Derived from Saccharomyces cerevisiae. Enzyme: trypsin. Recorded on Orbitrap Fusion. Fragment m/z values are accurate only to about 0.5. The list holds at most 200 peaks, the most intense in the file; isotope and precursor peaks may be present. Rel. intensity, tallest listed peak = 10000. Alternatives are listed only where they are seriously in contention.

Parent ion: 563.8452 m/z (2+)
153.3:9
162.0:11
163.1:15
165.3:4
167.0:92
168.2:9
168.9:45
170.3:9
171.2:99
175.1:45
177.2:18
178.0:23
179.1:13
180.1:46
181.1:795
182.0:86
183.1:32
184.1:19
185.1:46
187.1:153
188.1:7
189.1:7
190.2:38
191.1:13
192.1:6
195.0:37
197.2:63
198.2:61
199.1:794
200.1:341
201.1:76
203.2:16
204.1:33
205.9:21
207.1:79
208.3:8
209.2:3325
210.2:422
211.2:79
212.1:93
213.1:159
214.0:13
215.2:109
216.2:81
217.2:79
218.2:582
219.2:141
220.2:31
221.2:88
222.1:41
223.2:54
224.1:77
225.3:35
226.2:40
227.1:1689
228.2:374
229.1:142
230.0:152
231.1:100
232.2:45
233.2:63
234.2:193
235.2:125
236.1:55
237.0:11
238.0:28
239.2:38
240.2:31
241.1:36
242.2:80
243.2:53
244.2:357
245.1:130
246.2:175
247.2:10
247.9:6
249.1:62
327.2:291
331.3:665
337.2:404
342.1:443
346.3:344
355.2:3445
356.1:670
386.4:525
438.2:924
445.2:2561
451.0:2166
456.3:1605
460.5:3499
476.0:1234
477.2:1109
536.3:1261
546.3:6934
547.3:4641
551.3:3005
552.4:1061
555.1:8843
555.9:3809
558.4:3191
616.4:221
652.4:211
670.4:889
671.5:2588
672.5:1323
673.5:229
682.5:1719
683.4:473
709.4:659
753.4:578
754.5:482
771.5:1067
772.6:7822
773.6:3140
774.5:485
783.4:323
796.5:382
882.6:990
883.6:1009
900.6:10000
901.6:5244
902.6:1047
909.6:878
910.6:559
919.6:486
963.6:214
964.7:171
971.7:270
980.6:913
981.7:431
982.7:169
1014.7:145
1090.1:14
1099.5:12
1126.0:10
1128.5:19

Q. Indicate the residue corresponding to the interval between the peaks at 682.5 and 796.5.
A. With a residue mass of 114.0, asparagine (N) matches the gap of 114.0.

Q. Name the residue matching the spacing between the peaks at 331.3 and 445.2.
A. The spacing of 113.9 matches asparagine (N), whose residue mass is 114.0.

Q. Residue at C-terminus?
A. Lysine [K].

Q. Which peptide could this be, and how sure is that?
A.
1. LLLNS[+27.9949]LNALK, 85%
2. other, 15%

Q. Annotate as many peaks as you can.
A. 900.6 = y8, 555.1 = prec-H2O^2, 901.6 = y8 iso1, 209.2 = b2-H2O, 558.4 = y5, 551.3 = b5-H2O, 445.2 = y4, 451.0 = y8^2, 682.5 = b6, 227.1 = b2, 883.6 = y8-NH3, 882.6 = y8-H2O, 980.6 = b9, 199.1 = a2, 331.3 = y3, 683.4 = b6 iso1, 981.7 = b9 iso1, 337.2 = y6^2, 796.5 = b7, 963.6 = b9-NH3

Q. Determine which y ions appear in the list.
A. y3, y4, y5, y6 and y8.

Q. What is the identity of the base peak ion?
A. That peak, m/z 900.6, is y8: the last 8 residues (LNSLNALK), charge 1+.

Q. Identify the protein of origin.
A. Midasin (MDN1, Q12019), residues 2471 to 2480.

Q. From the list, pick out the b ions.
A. b2, b6, b7 and b9.